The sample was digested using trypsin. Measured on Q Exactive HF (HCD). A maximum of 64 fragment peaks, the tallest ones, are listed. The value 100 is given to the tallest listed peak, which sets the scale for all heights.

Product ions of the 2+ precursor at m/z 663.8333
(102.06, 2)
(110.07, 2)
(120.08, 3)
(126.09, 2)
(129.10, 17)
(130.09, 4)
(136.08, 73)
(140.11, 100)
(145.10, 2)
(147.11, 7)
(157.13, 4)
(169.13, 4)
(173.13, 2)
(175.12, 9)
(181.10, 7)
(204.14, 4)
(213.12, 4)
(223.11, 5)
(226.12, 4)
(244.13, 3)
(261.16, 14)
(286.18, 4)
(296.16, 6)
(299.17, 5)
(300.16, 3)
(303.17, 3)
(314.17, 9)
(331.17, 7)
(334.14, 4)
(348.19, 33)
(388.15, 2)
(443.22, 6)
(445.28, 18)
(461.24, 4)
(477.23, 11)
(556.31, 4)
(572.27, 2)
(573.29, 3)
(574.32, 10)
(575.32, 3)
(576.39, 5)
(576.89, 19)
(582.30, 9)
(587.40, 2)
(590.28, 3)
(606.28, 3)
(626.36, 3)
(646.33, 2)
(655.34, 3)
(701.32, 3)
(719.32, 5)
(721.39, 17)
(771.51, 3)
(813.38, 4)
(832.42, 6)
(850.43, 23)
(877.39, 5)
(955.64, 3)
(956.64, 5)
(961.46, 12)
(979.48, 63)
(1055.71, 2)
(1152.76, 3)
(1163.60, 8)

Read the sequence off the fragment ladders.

Precursor neutral mass is 1325.652 Da (m/z 663.8333, charge state 2+).

y series, C-terminal end first, starting from the mass of water plus a proton (19.018):
y1 147.11: +128.09 = K
y2 261.16: +114.05 = N
y 445.28: +184.12 = a gap that could be A + L/I
y 574.32: +129.04 = E
y 721.39: +147.07 = F
y 850.43: +129.04 = E
y 979.48: +129.05 = E
y 1163.60: +184.12 = a gap that could be A + L/I
Difference between MH+ and the last y ion: 163.06 = Y

Beginning at a proton (1.007), read the b ions from the N-terminus:
b 348.19: +347.18 = an unread stretch
b 477.23: +129.04 = E
b 606.28: +129.05 = E

That gives Y[gap 184.12]EEFE[gap 184.12]NK; these steps do not settle the rest.

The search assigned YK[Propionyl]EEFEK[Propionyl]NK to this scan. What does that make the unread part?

184.12: K[Propionyl], 184.121 by calculation
184.12: K[Propionyl], 184.121 by calculation
Total: 1325.650 Da calculated, 1325.652 Da from the precursor.

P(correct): 90%
Assignments: y1 at 147.11; y2 at 261.16; y3 at 445.28; y4 at 574.32; y5 at 721.39; y6 at 850.43; y7 at 979.48; y8 at 1163.60; y8^2+ at 582.30; b2 at 348.19; b3 at 477.23; b4 at 606.28; y1-H2O at 129.10; y1-NH3 at 130.09; y2-NH3 at 244.13; y4-H2O at 556.31; y6-H2O at 832.42; y7-H2O at 961.46; y8-H2O^2+ at 573.29; b2-NH3 at 331.17; K[Propionyl]E-CO internal at 286.18; K[Propionyl]E-H2O internal at 296.16; K[Propionyl]N internal at 299.17; K[Propionyl]E internal at 314.17; K[Propionyl]EE internal at 443.22; FEK[Propionyl] internal at 461.24; K[Propionyl]EEF internal at 590.28; imm(E) at 102.06; imm(F) at 120.08; imm(Y) at 136.08